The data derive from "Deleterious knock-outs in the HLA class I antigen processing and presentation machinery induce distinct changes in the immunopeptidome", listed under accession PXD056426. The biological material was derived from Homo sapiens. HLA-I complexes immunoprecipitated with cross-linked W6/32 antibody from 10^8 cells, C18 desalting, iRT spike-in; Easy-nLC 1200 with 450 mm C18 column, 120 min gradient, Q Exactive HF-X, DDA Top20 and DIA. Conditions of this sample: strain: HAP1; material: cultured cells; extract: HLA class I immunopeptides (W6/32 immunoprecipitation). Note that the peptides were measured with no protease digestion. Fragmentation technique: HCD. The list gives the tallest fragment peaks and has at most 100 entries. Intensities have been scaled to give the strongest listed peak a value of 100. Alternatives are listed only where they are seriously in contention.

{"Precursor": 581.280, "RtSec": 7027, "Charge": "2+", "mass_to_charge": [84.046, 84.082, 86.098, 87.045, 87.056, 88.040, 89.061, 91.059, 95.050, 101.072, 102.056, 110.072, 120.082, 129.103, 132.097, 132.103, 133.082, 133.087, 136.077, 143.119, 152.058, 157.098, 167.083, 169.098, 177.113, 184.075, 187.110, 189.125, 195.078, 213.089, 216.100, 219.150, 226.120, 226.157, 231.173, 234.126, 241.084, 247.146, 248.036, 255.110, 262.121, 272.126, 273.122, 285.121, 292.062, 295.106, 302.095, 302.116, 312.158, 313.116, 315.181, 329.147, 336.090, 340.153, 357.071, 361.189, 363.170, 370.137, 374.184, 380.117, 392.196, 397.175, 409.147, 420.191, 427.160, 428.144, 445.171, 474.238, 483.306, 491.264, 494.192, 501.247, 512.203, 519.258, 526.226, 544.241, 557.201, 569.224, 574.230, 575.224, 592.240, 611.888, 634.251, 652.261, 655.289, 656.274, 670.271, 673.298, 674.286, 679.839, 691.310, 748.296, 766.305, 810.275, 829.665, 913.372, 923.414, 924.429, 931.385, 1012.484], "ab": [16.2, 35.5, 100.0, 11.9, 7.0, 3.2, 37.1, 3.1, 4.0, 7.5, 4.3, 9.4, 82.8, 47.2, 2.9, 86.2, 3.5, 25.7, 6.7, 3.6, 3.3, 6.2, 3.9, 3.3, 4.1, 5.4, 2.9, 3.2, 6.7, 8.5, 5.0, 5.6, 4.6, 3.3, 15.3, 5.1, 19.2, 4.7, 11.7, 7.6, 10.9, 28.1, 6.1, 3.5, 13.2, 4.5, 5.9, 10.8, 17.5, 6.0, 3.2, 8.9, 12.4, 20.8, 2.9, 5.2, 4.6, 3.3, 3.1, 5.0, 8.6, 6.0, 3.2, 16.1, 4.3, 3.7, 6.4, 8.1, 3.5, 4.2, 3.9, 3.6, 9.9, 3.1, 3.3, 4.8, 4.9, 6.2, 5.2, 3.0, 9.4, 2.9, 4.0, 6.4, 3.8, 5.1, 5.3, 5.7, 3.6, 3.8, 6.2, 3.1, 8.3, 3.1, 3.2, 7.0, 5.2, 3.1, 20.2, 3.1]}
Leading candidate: [Gln->pyro-Glu]-QEVGDGTNFVL - 0.99
Calculated monoisotopic mass: 1160.5350 Da | Bonds covered: 8 of 10 | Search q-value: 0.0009 | Protein: T-complex protein 1 subunit theta (CCT8, P50990) | Location: 95-105 | Organism: Homo sapiens | Residues the ladder does not order: Q1-E2, N8-F9
Peaks accounted for: 84.046 a1; 86.098 imm L/I; 87.056 imm N; 88.040 imm D; 101.072 imm Q; 102.056 imm E; 120.082 imm F; 129.103 VG-CO internal; 132.103 y1; 157.098 VG internal; 213.089 a2; 216.100 TN internal; 219.150 FV-CO internal; 231.173 y2; 234.126 NF-CO internal; 241.084 b2; 247.146 FV internal; 255.110 GTN-H2O internal; 262.121 NF internal; 272.126 VGD internal; 273.122 GTN internal; 312.158 a3; 329.147 VGDG internal; 340.153 b3; 361.189 NFV internal; 363.170 TNF internal; 397.175 b4; 420.191 GTNF internal; 494.192 b5-H2O; 512.203 b5; 569.224 b6; 652.261 b7-H2O; 670.271 b7; 766.305 b8-H2O; 913.372 b9-H2O; 931.385 b9